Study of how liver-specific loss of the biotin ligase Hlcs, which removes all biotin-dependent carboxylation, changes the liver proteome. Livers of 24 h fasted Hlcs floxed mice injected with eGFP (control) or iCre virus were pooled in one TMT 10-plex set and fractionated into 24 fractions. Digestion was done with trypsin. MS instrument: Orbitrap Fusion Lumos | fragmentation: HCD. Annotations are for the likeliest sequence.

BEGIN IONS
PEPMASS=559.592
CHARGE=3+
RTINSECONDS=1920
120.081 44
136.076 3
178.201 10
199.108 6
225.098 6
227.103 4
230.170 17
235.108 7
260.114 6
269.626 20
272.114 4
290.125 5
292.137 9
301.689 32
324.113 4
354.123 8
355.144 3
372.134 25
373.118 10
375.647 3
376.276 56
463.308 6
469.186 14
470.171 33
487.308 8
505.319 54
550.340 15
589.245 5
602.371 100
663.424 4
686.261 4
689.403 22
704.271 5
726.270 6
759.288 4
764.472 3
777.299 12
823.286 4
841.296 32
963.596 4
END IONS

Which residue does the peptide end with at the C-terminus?
Lysine [K].

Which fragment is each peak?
{"y1": 376.276, "y2": 505.319, "y3": 602.371, "y3^2": 301.689, "y4": 689.403, "b2": 225.098, "b3": 372.134, "b4": 469.186, "b6": 726.270, "b7": 841.296, "y2-H2O": 487.308, "b3-H2O": 354.123, "b7-CH4SO": 777.299, "b7-H2O": 823.286, "internal PE-CO": 199.108, "internal PE": 227.103, "internal FS": 235.108, "internal PPC[+57.0215]": 355.144, "internal PC[+57.0215]D": 373.118, "internal PPC[+57.0215]D": 470.171, "internal PPC[+57.0215]DFS": 704.271, "imm(F)": 120.081, "cleaved tag": 230.170}

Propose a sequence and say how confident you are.
HSM[+15.9949]PPC[+57.0215]DFSPEK[+229.1629]
Probability correct: 0.99

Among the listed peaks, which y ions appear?
y1, y2, y3 and y4.

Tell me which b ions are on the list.
b2, b3, b4, b6 and b7.

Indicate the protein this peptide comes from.
Alanine--glyoxylate aminotransferase 2, mitochondrial (Agxt2, Q3UEG6), residues 45 to 56.